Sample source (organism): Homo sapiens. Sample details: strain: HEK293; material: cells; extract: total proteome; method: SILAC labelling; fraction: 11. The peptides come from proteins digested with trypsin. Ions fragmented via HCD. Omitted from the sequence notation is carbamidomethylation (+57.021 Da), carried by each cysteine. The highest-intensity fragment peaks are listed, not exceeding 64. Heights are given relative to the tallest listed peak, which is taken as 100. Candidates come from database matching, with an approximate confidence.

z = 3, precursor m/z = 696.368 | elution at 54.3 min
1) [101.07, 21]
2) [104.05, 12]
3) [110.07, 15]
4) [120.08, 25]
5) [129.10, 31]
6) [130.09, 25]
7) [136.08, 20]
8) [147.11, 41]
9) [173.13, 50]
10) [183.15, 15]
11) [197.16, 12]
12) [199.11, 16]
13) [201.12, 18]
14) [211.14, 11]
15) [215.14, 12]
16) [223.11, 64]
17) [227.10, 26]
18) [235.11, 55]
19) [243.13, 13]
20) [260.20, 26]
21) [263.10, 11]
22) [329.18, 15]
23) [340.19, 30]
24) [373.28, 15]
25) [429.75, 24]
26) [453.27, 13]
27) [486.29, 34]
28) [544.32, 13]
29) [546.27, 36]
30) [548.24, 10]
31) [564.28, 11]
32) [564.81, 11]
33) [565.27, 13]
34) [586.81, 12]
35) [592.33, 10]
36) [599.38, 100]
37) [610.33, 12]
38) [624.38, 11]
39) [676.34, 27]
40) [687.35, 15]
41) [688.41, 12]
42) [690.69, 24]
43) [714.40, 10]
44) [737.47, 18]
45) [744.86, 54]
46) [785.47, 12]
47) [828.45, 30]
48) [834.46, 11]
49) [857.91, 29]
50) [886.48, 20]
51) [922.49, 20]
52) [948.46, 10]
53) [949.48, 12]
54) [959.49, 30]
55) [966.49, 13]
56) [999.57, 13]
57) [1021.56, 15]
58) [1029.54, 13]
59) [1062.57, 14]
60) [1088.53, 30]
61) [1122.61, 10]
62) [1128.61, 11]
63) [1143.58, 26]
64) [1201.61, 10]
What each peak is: y1+ (147.11), y2+ (260.20), y3+ (373.28), y5+ (599.38), y6+ (714.40), y7+ (828.45), y8+ (959.49), y9+ (1088.53), y10+ (1201.61), b2+ (263.10), b5+ (676.34), b7+ (886.48), b8+ (999.57), b9+ (1128.61), b9++ (564.81), b11++ (687.35), b12++ (744.86), b14++ (857.91), y1-H2O+ (129.10), y1-NH3+ (130.09), a2+ (235.11), p-NH3+++ (690.69), internal-PL-CO (183.15), internal-PE-CO (199.11), internal-PL (211.14), internal-LE-CO (215.14), internal-PE (227.10), internal-LE (243.13), internal-PEL (340.19), internal-PLLE (453.27), Imm-M (104.05), Imm-F (120.08)
Putative peptide: DFERKPLLEMNDPELLK (99%)
Mods: none
Calculated monoisotopic mass: 2086.0769 Da
Explained intensity: 57%
Protein match: Ribosome-releasing factor 2, mitochondrial (GFM2, Q969S9)
Position in protein: 255-271
Observed mass: 2086.082 Da
Order not fixed by the main ion series: D1-F2, E3-K5, P6-L7, P13-E14